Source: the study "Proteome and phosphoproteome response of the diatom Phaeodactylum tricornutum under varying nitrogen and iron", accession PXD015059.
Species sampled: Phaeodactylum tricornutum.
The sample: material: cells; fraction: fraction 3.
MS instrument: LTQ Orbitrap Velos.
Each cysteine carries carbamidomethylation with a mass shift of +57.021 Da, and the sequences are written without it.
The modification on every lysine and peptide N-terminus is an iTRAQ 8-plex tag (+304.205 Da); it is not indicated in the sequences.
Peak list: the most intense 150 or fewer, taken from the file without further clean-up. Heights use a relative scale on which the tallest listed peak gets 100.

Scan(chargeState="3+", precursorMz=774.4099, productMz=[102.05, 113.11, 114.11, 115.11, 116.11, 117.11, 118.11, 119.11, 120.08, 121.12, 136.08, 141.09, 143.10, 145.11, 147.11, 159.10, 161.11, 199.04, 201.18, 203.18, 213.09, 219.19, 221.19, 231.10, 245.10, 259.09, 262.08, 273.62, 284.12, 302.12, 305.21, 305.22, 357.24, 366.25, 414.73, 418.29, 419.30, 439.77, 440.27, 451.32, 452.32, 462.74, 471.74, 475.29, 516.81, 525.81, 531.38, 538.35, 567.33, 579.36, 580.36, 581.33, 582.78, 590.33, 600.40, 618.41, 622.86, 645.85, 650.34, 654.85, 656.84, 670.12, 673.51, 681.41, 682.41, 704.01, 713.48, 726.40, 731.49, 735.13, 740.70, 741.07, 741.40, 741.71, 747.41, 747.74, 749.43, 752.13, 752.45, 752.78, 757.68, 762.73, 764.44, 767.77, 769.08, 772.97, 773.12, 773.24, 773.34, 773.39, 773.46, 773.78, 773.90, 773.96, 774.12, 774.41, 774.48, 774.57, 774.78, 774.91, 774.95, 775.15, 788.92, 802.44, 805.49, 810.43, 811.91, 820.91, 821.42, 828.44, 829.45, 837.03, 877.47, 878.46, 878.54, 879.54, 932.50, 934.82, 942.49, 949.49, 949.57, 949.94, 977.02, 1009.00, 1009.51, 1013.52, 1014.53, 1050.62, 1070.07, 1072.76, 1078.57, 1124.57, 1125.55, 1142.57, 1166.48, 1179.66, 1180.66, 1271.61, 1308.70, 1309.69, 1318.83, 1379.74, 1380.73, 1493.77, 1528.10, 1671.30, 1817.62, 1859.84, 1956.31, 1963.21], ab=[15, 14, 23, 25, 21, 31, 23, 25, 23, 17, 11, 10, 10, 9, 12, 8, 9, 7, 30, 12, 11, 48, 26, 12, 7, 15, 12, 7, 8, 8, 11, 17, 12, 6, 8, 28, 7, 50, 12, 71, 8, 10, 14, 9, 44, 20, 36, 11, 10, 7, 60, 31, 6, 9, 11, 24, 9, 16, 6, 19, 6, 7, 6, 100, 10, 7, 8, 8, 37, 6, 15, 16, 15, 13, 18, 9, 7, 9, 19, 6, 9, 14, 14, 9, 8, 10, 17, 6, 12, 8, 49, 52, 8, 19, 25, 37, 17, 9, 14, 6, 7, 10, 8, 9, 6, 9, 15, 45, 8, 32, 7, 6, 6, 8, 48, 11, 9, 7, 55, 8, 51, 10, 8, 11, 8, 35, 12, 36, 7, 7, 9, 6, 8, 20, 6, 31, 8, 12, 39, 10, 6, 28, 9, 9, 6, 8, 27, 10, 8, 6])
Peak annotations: imm E (102.05) | reporter (113.11) | reporter (114.11) | reporter (115.11) | reporter (116.11) | reporter (117.11) | reporter (118.11) | reporter (119.11) | reporter (121.12) | TE-H2O internal (213.09) | TE internal (231.10) | EE internal (259.09) | NM[Oxidation] internal (262.08) | intact tag (305.22) | y4²⁺ (414.73) | b1 (418.29) | b1 isotope (419.30) | y1 (451.32) | y1 isotope (452.32) | y5-H2O²⁺ (462.74) | y5²⁺ (471.74) | b2 (531.38) | y2 (580.36) | b3-H2O (600.40) | b3 (618.41) | y3 (681.41) | y3 isotope (682.41) | b4-H2O (713.48) | b4 (731.49) | y4-CH4SO (764.44) | parent³⁺ (774.41) | y4-H2O (810.43) | y4 (828.44) | y4 isotope (829.45) | b5 (878.54) | b5 isotope (879.54) | y5 (942.49) | b6 (949.57) | y6 (1013.52) | y6 isotope (1014.53) | b7 (1050.62) | y7-CH4SO (1078.57) | y7-H2O (1124.57) | y7-NH3 (1125.55) | y7 (1142.57) | b8 (1179.66) | b8 isotope (1180.66) | y8 (1271.61) | b9 (1308.70) | b9 isotope (1309.69) | b10 (1379.74) | b10 isotope (1380.73) | b11 (1493.77)
Peptide call: LLSLM[Oxidation]ATEEANM[Oxidation]TEK - 0.99
Mods: oxidation on M5 and oxidation on M12; Elemental formula: C84[13C]14H169N23[15N]2O34S2; Theoretical neutral mass: 2320.2116 Da; Precursor error: -1.6 ppm; Share of listed intensity explained: 49%; Order not fixed by the main ion series: none